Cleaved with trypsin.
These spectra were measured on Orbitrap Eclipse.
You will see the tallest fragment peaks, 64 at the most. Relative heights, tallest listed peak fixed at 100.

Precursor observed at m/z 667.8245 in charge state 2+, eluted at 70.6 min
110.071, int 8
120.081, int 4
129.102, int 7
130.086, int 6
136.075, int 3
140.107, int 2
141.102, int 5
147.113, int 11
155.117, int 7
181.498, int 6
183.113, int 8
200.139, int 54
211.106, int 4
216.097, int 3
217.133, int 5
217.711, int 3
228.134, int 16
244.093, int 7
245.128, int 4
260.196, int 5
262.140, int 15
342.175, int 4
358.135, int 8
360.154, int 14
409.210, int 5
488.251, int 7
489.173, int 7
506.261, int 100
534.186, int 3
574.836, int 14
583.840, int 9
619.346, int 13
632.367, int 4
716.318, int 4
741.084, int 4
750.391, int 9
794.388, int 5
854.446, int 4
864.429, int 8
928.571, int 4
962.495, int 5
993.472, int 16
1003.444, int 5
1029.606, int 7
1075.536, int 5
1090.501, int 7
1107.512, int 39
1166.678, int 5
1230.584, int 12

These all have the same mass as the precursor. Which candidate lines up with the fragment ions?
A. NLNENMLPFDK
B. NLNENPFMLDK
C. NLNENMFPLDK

Best fit: A
The counts of b and y ions that match are 11 for A, 9 for B and 9 for C.

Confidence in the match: almost certain
Fragment annotation: 147.113 -> y1 +K, 262.140 -> y2 +D, 409.210 -> y3 +F, 506.261 -> y4 +P, 619.346 -> y5 +L, 750.391 -> y6 +M, 864.429 -> y7 +N, 993.472 -> y8 +E, 1107.512 -> y9 +N, 228.134 -> b2 +NL, 342.175 -> b3 +N, 129.102 -> y1-H2O, 130.086 -> y1-NH3, 488.251 -> y4-H2O, 211.106 -> b2-NH3, 200.139 -> a2, 216.097 -> internal NE-CO, 217.133 -> internal PF-CO, 244.093 -> internal NE, 245.128 -> internal PF, 358.135 -> internal NEN, 360.154 -> internal PFD, 489.173 -> internal NENM, 120.081 -> imm F